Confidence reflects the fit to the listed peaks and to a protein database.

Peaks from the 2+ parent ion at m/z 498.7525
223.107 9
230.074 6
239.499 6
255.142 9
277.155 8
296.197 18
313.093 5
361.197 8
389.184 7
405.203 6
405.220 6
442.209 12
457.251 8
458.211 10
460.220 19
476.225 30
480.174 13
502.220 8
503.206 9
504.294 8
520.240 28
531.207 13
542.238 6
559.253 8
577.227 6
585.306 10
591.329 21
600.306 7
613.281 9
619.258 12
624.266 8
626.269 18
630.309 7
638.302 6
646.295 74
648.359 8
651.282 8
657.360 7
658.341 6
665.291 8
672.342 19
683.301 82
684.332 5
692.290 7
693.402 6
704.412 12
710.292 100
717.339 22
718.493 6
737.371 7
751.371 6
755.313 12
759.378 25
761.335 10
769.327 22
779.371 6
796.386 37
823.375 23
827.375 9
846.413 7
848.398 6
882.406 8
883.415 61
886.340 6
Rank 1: LSLYDNSGK
Confidence: 0.99
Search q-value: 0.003
From protein: Uncharacterized protein C962.01 (SPCC962.01, O14065)
Taxon: Schizosaccharomyces pombe
Neutral mass: 995.490 Da
Peak identities: 296.197 b3-H2O | 405.203 y4 | 442.209 y8^2 | 480.174 internal YDNS | 502.220 y5-H2O | 503.206 y5-NH3 | 520.240 y5 | 665.291 y6-H2O | 683.301 y6 | 779.371 y7-NH3 | 796.386 y7 | 883.415 y8

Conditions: Origin (species): Schizosaccharomyces pombe 927. Recorded for this sample: material: mitochondria; extract: anti-cMyc immunoprecipitate. Proteolysis: trypsin. Spectra from timsTOF Pro.